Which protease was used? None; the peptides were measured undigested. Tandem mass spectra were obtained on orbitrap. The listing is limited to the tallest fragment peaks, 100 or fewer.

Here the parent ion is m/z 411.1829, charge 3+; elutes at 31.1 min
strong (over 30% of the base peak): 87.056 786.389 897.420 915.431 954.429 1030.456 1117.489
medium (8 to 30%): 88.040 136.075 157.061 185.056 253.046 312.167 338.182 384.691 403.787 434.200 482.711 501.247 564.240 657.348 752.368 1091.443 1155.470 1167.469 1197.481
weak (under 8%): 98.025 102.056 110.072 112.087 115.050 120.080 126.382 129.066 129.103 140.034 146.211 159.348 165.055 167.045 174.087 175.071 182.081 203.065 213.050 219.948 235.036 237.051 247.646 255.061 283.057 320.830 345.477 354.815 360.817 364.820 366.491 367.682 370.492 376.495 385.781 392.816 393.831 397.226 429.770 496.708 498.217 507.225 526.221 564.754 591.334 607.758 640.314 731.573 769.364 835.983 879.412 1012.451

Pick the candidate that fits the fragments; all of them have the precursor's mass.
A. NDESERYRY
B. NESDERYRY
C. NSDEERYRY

Answer: C, NSDEERYRY.

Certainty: 99%
Assignments: 87.056 a1; 88.040 Imm-D; 102.056 Imm-E; 112.087 Imm-R-NH3; 136.075 Imm-Y; 174.087 a2; 175.071 SD-CO internal; 182.081 y1; 185.056 b2-NH3; 203.065 SD internal; 338.182 y2; 384.691 y5-H2O++; 501.247 y3; 640.314 y4-NH3; 657.348 y4; 769.364 y5-NH3; 786.389 y5; 897.420 y6-H2O; 915.431 y6; 1012.451 y7-H2O; 1030.456 y7; 1117.489 y8